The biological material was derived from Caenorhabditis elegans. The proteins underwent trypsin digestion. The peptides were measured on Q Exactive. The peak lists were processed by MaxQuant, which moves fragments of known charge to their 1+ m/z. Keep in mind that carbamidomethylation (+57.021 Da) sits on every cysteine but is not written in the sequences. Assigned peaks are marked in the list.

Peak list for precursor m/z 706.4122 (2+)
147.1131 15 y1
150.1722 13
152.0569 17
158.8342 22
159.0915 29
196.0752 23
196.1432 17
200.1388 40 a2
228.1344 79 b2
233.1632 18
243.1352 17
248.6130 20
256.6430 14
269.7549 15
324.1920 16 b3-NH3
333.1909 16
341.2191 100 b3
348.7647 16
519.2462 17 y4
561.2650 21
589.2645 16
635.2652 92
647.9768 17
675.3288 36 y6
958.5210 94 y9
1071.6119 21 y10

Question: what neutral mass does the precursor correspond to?
First m/z − 1.00728, then × 2: 1410.810 Da.

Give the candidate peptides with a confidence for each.
NLLLGLIGVQEDK, 0.99

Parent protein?
Serum response factor-binding protein 1 (CELE_F18C12.3, G5EFM7), residues 315 to 327.